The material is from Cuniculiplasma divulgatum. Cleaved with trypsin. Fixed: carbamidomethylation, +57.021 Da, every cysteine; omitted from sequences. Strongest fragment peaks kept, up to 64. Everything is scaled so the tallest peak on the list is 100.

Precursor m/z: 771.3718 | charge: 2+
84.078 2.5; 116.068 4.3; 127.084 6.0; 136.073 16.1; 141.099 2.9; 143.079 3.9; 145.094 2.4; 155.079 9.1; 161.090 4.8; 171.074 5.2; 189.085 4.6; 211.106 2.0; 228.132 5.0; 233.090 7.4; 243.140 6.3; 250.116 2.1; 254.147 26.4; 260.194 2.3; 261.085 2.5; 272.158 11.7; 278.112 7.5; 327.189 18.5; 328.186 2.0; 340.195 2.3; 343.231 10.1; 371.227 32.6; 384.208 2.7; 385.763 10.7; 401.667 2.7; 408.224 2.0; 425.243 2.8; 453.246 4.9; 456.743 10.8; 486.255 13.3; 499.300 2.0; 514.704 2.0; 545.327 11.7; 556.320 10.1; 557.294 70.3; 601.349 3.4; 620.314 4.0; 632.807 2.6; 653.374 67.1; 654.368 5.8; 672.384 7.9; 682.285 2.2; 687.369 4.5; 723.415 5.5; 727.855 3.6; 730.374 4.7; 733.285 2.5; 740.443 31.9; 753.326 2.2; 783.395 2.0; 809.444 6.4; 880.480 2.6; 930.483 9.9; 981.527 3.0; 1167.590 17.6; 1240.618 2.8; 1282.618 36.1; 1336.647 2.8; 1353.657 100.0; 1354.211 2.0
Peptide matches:
1) STADGETAHAFGHLK - 0.99
Chemical formula: C66H100N20O23; Theoretical neutral mass: 1540.7270 Da; Precursor mass error: +1.3 ppm; Intensity explained: 29%; Cleavages seen: 10 of 14; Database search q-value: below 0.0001; Stretches of unproven order: G5-E6, F11-H13, L14-K15
Explained peaks: y13 (1353.657), y12 (1282.618), y11 (1167.590), y6 (672.384), y7 (809.444), b2-18 (171.074), a2 (161.090), b2 (189.085), y14^2 (727.855), y5 (601.349), y9 (981.527), y8 (880.480), y12-18^2 (632.807), y2 (260.194)